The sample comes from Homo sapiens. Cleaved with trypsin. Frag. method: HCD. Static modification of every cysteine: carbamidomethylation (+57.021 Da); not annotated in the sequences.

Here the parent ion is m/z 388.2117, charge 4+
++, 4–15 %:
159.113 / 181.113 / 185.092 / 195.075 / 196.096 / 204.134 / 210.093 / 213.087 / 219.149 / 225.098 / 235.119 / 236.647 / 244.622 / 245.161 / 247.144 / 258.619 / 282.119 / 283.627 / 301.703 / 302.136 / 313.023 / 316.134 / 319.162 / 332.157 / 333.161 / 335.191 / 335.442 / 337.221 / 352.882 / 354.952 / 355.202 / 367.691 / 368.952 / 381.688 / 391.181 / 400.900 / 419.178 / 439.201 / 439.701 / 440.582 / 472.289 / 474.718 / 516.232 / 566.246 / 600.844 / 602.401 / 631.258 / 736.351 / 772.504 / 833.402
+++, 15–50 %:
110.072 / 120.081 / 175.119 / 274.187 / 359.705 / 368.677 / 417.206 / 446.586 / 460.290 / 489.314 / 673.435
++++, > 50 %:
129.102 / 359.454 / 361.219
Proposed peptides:
#1 DPHSGHFVALKSVR, 99%
Mods: none
Chemical formula: C69H108N22O19
Monoisotopic mass: 1548.8161 Da
Error: +1.0 ppm
Matched intensity: 70%
Cleavages seen: 12 of 13
Protein: Cyclin-dependent kinase 4 (CDK4, P11802)
Location: 25-38
Taxon: Homo sapiens
Residues the ladder does not order: S4-G5
What each peak is: imm(H) = 110.072, imm(F) = 120.081, y1+ = 175.119, y3++ = 181.113, a2+ = 185.092, b2-H2O+ = 195.075, b2+ = 213.087, int FV-CO = 219.149, int HS = 225.098, int PH = 235.119, y4-NH3++ = 236.647, y4++ = 245.161, int FV = 247.144, y2+ = 274.187, int HSG = 282.119, y5++ = 301.703, b6++ = 316.134, y12++++ = 335.191, y12++++ iso1 = 335.442, y6++ = 337.221, y9+++ = 352.882, y13++++ = 359.454, y13++++ iso1 = 359.705, y3+ = 361.219, y11+++ = 400.900, int HSGH = 419.178, b8++ = 439.201, b8++ iso1 = 439.701, y12+++ = 446.586, y8++ = 460.290, y4-NH3+ = 472.289, b9++ = 474.718, y4+ = 489.314, int PHSGH = 516.232, y11++ = 600.844, y5+ = 602.401, b6+ = 631.258, y6+ = 673.435, y7+ = 772.504